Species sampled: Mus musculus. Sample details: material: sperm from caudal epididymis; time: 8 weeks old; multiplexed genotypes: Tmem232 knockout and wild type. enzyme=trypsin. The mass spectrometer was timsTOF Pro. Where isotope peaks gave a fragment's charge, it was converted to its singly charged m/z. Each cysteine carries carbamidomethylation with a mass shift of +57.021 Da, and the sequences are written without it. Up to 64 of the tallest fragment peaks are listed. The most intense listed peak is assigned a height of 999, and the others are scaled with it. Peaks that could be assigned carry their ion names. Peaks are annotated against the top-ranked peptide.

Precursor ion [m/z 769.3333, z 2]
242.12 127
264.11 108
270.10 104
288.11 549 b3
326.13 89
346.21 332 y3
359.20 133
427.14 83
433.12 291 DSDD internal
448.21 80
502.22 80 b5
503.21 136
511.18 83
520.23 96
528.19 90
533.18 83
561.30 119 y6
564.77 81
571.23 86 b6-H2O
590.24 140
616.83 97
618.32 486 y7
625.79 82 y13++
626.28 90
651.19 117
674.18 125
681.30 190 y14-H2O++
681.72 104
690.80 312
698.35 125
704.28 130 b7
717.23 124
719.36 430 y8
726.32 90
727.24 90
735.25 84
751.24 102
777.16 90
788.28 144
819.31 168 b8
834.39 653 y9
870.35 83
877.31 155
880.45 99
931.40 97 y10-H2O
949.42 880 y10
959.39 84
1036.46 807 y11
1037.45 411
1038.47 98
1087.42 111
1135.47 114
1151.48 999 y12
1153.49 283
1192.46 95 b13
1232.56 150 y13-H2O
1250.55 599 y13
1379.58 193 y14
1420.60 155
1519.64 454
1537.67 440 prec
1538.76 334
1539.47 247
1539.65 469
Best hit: SAEVDSDDTGGSAAQK
Match confidence: near certain, 99%
Monoisotopic mass: 1536.6540 Da; Intensity explained: 56%; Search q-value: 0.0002; Protein's organism: Mus musculus; Neutral mass: 1536.652 Da